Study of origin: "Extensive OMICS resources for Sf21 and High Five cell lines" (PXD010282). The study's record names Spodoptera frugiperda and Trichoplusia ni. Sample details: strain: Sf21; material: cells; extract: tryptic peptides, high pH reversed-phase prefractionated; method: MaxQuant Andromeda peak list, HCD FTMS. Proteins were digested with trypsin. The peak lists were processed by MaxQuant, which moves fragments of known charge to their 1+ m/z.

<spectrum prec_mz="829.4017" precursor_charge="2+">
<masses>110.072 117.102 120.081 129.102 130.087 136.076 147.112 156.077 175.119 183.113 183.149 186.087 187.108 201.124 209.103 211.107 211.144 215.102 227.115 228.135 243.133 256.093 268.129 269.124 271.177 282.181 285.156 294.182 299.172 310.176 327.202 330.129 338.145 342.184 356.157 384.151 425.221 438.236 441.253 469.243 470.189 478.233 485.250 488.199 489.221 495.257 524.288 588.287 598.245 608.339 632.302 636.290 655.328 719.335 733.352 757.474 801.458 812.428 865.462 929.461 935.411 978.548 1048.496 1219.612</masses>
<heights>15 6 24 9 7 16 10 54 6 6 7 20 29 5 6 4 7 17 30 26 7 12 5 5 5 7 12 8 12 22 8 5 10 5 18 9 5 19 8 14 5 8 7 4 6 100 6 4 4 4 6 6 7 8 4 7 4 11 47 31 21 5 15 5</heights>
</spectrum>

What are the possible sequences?
1) DVDGTQIPIMM[+15.9949]FFK (fairly high, 95%)

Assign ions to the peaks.
ion	m/z
F immonium	120.08
y1-H2O	129.10
y1-NH3	130.09
y1	147.11
a2	187.11
b2	215.10
y2	294.18
b3	330.13
y3	441.25
b5-H2O	470.19
b5	488.20
y4-CH4SO	524.29
y4	588.29
b6-H2O	598.25
y5-CH4SO	655.33
y5	719.34
y7-CH4SO	865.46
y7	929.46
y8-CH4SO	978.55

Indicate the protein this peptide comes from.
Translationally-controlled tumor protein homolog (LOC126911574, V5NCU4, Spodoptera frugiperda), residues 151 to 164 (not unique: other genes encoding it, 1).

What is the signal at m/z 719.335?
What appears at m/z 719.335 is y5, namely the last 5 residues (MMFFK), charge 1+.

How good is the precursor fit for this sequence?
theoretical_mz=829.4019; error=-0.2 ppm.